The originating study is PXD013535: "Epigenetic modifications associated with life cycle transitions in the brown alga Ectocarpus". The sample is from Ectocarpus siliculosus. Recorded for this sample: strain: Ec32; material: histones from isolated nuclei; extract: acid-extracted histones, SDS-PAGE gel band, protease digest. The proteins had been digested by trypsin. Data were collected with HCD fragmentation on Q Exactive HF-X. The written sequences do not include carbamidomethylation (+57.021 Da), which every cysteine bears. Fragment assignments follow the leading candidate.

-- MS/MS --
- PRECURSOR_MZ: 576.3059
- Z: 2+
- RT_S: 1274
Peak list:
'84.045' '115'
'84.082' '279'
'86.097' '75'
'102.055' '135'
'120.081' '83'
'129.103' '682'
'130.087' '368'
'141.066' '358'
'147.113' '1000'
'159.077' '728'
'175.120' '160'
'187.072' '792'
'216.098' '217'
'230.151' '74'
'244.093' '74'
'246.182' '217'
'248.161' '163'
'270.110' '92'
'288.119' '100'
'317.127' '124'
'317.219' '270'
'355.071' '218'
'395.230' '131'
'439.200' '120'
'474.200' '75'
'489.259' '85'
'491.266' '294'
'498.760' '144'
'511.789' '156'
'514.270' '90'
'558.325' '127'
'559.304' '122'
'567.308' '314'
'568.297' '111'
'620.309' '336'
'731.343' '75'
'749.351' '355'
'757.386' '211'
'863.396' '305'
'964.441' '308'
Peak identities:
147.11  y1 +K
248.16  y2 +T
395.23  y3 +F
511.79  y8++
757.39  b6
129.10  y1-H2O
130.09  y1-NH3
230.15  y2-H2O
102.06  a1
567.31  prec-H2O++
84.05  imm(E-H2O)
84.08  imm(K-NH3)
86.10  imm(L/I)
120.08  imm(F)
Call: EIRDKDFTK (near certain)
PTMs: none; Calculated mass: 1150.5982 Da; Bonds covered: 4 of 8; From protein: 50S ribosomal protein L14 (rpl14, D1J742); Residues: 104-112; Organism: Ectocarpus siliculosus